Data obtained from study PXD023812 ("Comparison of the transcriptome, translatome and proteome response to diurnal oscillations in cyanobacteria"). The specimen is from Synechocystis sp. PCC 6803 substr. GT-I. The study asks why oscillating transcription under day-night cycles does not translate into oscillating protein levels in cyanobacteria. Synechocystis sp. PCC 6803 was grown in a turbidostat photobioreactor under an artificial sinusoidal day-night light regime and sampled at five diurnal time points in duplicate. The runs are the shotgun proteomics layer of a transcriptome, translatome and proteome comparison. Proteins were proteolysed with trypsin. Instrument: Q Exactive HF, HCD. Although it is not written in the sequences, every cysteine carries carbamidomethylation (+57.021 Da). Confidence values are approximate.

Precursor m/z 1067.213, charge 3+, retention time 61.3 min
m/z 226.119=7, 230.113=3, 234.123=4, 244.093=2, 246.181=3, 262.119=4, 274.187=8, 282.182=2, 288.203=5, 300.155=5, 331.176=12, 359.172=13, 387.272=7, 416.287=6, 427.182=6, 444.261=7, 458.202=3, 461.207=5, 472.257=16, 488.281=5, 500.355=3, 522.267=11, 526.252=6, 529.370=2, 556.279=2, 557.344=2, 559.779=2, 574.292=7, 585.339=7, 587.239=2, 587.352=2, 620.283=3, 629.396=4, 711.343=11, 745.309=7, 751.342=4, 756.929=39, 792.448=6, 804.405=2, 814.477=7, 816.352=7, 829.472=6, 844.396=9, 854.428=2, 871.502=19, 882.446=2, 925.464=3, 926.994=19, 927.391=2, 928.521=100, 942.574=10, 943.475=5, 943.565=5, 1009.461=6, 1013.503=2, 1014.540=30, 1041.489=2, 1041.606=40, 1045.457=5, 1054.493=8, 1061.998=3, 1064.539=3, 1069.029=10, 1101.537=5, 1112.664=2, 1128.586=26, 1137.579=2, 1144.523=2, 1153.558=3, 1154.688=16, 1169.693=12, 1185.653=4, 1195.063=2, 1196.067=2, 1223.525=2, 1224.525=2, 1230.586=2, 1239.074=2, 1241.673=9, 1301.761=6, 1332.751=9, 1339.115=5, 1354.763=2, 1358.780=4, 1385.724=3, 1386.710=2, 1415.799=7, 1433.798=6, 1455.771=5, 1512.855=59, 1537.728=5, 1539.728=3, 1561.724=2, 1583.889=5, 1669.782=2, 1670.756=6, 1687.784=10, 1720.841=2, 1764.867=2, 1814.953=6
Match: VSLN[+0.9840]EVTQASAEANSNAPGGFLIGGGQELLVR
How sure: likely
Alternatives: VSLNEVTQ[+0.9840]ASAEANSNAPGGFLIGGGQELLVR (long shot)
Taxon: Synechocystis sp.
Observed mass: 3198.617 Da
Identified fragments, assuming the first: 274.187 (y2), 387.272 (y3), 500.355 (y4), 629.396 (y5), 814.477 (y7), 871.502 (y8), 928.521 (y9), 1041.606 (y10), 1154.688 (y11), 1301.761 (y12), 1358.780 (y13), 1415.799 (y14), 1512.855 (y15), 756.929 (y15++), 1583.889 (y16), 792.448 (y16++), 943.475 (b9), 1101.537 (b11), 1230.586 (b12), 1687.784 (b17), 282.182 (b3-H2O), 526.252 (b5-H2O), 854.428 (b8-H2O), 925.464 (b9-H2O), 1670.756 (b17-NH3), 226.119 (internal APG), 230.113 (internal TQ), 262.119 (internal GGF), 359.172 (internal PGGF), 472.257 (internal PGGFL), 585.339 (internal PGGFLI)